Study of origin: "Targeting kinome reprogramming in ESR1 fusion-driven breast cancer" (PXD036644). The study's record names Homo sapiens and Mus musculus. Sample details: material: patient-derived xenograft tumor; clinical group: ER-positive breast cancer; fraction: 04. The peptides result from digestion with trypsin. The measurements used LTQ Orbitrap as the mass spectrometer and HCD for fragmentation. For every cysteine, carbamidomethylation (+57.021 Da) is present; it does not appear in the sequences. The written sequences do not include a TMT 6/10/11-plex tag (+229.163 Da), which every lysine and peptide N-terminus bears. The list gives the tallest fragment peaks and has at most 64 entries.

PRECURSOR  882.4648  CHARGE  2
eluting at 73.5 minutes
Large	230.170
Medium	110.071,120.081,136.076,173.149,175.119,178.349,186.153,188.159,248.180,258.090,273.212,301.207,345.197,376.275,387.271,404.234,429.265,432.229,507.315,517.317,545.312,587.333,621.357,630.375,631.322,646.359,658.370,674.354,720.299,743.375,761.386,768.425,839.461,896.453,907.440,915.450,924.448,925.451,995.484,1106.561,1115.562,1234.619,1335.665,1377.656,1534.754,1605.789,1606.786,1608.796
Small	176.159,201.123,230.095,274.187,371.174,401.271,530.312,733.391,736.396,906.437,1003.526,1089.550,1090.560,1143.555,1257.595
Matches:
#1 AQTGAPCLSFDIVR (prob. 0.99)
Modifications: only the fixed ones | Precursor mass error: -5.0 ppm | Matched intensity: 46% | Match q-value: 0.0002
Identified fragments: 230.170 is cleaved tag; 658.370 is b5; 175.119 is y1; 387.271 is y3; 273.212 is a1; 301.207 is b1; 587.333 is b4; 429.265 is b2; 630.375 is a5; 1106.561 is y9; 120.081 is Imm-F; 720.299 is internal PCLSFD; 1335.665 is y12; 1234.619 is y11; 915.450 is b7; 1377.656 is b11; 1115.562 is b9; 371.174 is internal PCL; 530.312 is b3; 401.271 is a2; 736.396 is y6; 274.187 is y2